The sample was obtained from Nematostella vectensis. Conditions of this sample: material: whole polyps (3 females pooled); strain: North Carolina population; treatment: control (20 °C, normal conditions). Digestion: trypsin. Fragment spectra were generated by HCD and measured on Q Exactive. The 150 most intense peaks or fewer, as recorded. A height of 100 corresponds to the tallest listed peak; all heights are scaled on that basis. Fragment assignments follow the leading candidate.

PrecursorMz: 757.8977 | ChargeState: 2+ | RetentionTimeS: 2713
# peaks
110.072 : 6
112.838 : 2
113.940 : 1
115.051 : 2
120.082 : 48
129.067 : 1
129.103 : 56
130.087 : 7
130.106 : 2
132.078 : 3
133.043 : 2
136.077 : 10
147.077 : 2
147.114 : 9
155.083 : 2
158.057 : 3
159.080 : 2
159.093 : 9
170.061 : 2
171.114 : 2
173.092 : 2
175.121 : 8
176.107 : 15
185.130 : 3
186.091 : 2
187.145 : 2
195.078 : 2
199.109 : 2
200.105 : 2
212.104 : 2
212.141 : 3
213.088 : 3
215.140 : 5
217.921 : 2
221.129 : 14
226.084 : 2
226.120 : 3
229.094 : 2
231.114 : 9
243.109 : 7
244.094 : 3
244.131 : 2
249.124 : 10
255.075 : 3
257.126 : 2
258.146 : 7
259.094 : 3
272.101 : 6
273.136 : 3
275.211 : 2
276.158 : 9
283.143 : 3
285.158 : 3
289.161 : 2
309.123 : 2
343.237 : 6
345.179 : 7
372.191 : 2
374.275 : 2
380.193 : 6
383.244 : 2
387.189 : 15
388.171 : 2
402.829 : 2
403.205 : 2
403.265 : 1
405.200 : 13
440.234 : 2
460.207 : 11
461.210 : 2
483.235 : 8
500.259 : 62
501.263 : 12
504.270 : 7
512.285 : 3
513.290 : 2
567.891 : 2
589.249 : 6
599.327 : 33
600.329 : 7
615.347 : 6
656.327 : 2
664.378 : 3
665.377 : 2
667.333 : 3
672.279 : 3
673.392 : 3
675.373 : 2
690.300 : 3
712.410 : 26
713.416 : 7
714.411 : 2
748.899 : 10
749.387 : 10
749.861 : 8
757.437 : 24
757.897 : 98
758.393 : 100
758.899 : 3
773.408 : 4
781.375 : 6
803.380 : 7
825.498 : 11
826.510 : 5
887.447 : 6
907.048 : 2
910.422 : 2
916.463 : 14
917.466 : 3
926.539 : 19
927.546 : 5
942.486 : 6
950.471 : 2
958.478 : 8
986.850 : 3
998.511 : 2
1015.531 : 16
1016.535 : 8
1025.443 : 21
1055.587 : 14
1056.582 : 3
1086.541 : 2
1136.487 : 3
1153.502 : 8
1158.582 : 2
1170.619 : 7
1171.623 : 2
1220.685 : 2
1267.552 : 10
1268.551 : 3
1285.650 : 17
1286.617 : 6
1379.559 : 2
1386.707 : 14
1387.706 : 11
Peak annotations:
y1	175.12
b2-H2O	212.14
y2	289.16
b3	345.18
y3	403.21
b4	460.21
b4 isotope	461.21
y4-NH3	483.24
y4	500.26
y4 isotope	501.26
b5	589.25
y5	599.33
y5 isotope	600.33
b6-H2O	672.28
b6	690.30
y6	712.41
y6 isotope	713.42
parent-H2O^2	748.90
parent-NH3^2	749.39
parent^2	757.90
parent^2 isotope	758.39
parent^2 2nd isotope	758.90
b7	803.38
y7	825.50
b8	916.46
b8 isotope	917.47
y8	926.54
y8 isotope	927.55
b9-NH3	998.51
b9	1015.53
b9 isotope	1016.54
y9	1055.59
y9 isotope	1056.58
y10	1170.62
y10 isotope	1171.62
y11	1285.65
y12	1386.71
y12 isotope	1387.71
Sequence: KTDDETLIVPNNR
How sure: near certain
Error: +4.8 ppm
Bond coverage: 12 of 12
Residues whose order the peaks leave open: none
Probable second peptide in the scan: FTNQDENYVEEK [z=2] - y1 147.11, b2 249.12, y2 276.16, y3 405.20, y4 504.27, y5 667.33, y6 781.38, y7 910.42, y8 1025.44, y9 1153.50, y10 1267.55